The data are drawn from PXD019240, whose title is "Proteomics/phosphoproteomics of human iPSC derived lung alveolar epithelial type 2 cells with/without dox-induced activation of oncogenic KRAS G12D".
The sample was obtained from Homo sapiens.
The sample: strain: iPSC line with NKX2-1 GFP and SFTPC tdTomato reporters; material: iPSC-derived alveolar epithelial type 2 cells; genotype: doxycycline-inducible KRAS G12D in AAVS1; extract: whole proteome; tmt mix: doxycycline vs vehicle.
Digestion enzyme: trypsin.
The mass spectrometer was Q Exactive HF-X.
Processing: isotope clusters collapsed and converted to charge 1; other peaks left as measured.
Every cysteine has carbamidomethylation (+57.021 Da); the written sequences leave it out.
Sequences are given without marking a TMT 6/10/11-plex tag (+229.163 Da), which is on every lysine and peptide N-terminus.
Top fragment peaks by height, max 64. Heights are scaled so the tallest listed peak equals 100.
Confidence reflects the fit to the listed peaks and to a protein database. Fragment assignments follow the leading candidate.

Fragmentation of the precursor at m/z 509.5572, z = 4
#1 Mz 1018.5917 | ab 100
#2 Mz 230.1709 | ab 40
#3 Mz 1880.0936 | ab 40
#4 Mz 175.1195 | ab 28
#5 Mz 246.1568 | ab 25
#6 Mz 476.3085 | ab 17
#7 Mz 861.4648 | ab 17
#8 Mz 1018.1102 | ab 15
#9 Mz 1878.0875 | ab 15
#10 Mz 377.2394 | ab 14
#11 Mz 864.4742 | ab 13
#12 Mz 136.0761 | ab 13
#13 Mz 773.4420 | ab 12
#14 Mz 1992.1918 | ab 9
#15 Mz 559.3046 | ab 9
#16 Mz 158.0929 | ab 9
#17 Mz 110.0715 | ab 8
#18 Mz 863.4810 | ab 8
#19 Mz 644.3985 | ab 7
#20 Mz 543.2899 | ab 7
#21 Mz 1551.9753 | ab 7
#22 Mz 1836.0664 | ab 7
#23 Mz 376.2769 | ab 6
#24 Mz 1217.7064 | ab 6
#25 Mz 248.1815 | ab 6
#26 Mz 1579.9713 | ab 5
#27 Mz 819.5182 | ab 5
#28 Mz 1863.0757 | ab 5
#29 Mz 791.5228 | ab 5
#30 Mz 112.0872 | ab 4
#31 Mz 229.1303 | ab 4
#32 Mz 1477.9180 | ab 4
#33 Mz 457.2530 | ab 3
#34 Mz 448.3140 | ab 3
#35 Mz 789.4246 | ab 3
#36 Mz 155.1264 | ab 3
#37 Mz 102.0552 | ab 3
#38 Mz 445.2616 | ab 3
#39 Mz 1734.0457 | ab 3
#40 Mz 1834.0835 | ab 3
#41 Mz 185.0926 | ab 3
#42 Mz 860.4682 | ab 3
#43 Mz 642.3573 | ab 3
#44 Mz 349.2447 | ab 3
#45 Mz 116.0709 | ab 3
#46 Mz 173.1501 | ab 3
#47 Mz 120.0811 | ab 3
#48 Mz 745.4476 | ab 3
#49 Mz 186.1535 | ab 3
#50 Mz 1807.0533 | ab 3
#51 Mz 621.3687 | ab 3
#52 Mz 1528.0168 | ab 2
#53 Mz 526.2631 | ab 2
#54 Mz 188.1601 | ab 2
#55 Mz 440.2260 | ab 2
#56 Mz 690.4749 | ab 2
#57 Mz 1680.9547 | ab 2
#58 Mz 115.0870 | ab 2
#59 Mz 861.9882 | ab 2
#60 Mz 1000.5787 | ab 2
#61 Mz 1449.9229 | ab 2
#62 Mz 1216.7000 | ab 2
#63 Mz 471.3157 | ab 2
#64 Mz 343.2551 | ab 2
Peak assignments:
175.12,y(1)
457.25,y(4)
229.13,y(4)++
1216.70,y(9)
819.52,b(3)
1477.92,b(7)
158.09,y(1)-NH3
440.23,y(4)-NH3
690.47,a(2)
791.52,a(3)
1449.92,a(7)
1018.11,precursor++
112.09,Imm-R-NH3
120.08,Imm-F
230.17,whole tag
Best match: MKTPFGKTPGQR
ID confidence: 90%
Elemental formula: C83[13C]12H158N21[15N]3O22S
Calculated mass: 2034.2017 Da
Matched intensity: 23%
Taxon: Homo sapiens
Neutral mass: 2034.200 Da